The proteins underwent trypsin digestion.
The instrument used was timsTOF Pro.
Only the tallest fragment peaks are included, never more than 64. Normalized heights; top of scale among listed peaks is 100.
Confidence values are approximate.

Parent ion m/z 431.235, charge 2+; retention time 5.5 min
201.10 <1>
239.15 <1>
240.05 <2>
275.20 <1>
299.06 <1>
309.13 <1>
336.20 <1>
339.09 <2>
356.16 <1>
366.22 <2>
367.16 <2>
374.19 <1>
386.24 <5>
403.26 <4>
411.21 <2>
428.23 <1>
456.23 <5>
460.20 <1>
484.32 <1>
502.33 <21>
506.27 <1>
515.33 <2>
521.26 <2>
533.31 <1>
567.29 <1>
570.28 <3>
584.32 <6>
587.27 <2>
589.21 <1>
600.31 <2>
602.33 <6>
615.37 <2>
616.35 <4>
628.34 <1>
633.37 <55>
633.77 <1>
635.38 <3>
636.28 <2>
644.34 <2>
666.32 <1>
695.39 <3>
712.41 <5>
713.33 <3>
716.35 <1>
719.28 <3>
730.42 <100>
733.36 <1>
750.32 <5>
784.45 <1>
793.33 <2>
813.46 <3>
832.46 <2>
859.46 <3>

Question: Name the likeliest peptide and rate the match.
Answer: MPMVQKK
Reliability: 99%

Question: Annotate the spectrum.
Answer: 201.10 is a2; 275.20 is y2; 386.24 is y3-NH3; 403.26 is y3; 456.23 is int(PMVQ); 484.32 is y4-H2O; 502.33 is y4; 584.32 is int(PMVQK); 587.27 is b5; 616.35 is y5-NH3; 633.37 is y5; 730.42 is y6